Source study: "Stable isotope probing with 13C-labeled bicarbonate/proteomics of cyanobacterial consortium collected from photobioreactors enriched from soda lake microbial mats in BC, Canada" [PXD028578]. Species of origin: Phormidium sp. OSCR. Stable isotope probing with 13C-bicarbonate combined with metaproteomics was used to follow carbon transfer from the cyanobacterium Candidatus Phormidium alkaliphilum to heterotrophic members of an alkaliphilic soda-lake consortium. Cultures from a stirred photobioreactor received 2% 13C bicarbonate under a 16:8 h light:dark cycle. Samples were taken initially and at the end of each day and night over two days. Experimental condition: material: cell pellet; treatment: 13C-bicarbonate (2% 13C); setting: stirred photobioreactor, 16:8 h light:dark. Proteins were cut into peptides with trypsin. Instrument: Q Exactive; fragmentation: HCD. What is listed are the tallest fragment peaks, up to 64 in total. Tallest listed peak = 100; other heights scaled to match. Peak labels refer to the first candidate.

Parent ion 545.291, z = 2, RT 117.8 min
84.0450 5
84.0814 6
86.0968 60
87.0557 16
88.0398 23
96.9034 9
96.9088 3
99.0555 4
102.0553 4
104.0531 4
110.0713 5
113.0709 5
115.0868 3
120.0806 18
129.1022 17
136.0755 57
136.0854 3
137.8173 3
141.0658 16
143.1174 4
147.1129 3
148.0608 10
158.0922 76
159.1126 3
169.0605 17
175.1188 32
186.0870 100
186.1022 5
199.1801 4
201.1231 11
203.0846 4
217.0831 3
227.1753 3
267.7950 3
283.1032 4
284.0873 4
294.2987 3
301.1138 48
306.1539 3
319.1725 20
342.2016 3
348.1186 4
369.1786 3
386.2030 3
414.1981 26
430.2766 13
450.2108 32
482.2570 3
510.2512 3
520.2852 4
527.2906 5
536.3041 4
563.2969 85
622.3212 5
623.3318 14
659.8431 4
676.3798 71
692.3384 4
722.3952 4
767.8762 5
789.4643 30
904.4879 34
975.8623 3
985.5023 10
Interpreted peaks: y1 +R = 175.12, y3 +GS = 319.17, y4 +M = 450.21, y5 +I = 563.30, y6 +I = 676.38, y7 +L = 789.46, y8 +D = 904.49, b2 +NA = 186.09, b3 +D = 301.11, b4 +L = 414.20, b2-NH3 = 169.06, b3-H2O = 283.10, b3-NH3 = 284.09, b5-NH3 = 510.25, a1 = 87.06, a2 = 158.09, a4 = 386.20, internal LI-CO = 199.18, internal LI = 227.18, internal DLI = 342.20, Imm-L/I = 86.10, Imm-D = 88.04, Imm-M = 104.05
Call: NADLIIMGSR (secure)
Modifications: none
Elemental formula: C45H80N14O15S
Monoisotopic mass: 1088.5648 Da
Share of listed intensity explained: 70%
Bonds covered: 7 of 9
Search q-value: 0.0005
Protein: Universal stress protein UspA (NIES30_22180, A0A1U7IZS2)
Observed mass: 1088.567 Da
Cleavage: one end was not made by the enzyme
Residues whose order the peaks leave open: N1-A2, G8-S9